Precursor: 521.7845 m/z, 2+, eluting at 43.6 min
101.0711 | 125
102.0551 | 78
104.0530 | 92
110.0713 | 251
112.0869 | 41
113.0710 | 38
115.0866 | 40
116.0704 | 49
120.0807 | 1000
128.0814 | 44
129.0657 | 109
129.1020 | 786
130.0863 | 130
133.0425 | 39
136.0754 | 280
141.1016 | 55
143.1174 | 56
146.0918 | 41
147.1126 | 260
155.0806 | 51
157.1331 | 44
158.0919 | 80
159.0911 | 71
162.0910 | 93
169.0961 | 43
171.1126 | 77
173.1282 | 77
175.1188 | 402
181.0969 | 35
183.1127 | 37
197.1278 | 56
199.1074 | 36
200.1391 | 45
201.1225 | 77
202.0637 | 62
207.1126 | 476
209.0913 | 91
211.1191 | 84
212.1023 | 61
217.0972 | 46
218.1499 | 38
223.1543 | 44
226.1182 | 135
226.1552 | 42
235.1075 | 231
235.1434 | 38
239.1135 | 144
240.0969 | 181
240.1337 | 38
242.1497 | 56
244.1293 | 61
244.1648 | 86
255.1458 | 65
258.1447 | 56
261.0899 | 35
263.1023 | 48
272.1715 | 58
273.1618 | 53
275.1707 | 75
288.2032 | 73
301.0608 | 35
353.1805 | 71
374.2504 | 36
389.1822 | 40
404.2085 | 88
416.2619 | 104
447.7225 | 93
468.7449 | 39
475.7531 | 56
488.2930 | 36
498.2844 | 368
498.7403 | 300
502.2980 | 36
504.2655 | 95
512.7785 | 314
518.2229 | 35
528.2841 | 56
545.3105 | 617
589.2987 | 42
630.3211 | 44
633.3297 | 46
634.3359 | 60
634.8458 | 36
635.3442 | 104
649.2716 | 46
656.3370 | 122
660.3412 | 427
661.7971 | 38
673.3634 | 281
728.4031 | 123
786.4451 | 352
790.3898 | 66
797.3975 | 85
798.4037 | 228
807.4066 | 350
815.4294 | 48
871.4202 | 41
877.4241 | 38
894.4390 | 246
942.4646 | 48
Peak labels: y1 +R (175.1188), y2 +L (288.2032), y3 +Q (416.2619), y5 +QE (673.3634), y6 +L (786.4451), y1-NH3 (158.0919), y5-NH3 (656.3370), b2-H2O (239.1135), b2-NH3 (240.0969), b3-NH3 (353.1805), a1 (101.0711), precursor-H2O 2+ (512.7785), imm. E (102.0551), imm. R-NH3 (112.0869)
Peptide: QQLQEQLR (confidence 99%)
Modifications: none; Molecular formula: C43H75N15O15; Calculated monoisotopic mass: 1041.5567 Da; Bond coverage: 5 of 7

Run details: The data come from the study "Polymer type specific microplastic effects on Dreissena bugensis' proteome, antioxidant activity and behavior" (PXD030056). Sample source (organism): Dreissena rostriformis bugensis. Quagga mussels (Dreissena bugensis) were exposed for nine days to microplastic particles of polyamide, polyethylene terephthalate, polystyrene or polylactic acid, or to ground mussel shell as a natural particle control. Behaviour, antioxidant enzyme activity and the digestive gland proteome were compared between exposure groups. Proteolysis: trypsin. Instrument of acquisition: Q Exactive HF-X.